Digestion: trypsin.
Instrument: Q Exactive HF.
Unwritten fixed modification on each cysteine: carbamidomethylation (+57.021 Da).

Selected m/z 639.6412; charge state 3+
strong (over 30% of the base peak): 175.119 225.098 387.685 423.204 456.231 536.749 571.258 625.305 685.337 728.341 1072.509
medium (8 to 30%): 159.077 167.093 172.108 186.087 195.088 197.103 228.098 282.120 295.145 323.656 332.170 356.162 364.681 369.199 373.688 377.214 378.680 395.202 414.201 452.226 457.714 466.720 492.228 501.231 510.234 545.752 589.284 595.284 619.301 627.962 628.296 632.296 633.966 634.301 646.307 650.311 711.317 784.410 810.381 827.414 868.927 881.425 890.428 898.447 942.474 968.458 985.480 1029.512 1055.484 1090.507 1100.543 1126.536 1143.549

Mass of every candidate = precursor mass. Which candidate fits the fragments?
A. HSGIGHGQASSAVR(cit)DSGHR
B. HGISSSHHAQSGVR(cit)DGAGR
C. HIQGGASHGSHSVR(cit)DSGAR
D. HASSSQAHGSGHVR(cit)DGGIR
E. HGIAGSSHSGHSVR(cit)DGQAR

Candidate A: HSGIGHGQASSAVR(cit)DSGHR. Match counts for b and y ions: 26 for A, 5 for B, 7 for C, 2 for D and 3 for E.

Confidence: strong
Annotated peaks:
159.08  internal AS
167.09  internal GH-CO
175.12  y1+
186.09  internal GQ
195.09  internal GH
197.10  a2+
225.10  b2+
282.12  b3+
295.15  b6++
323.66  b7++
356.16  y6-NH3++
369.20  y3+
378.68  b8-H2O++
387.69  b8++
395.20  b4+
414.20  b9-H2O++
423.20  b9++
452.23  b5+
456.23  y4+
457.71  b10-H2O++
466.72  b10++
501.23  b11-H2O++
510.23  b11++
536.75  b12-H2O++
545.75  b12++
571.26  y5+
589.28  b6+
595.28  b13++
628.30  b7-H2O+
633.97  precursor-NH3+++
634.30  precursor-NH3+++ isotope
646.31  b7+
711.32  y6-NH3+
728.34  y6+
810.38  y7-NH3+
827.41  y7+
881.43  y8-NH3+
890.43  y18++
898.45  y8+
968.46  y9-NH3+
985.48  y9+
1055.48  y10-NH3+
1072.51  y10+
1090.51  b12+
1143.55  y11+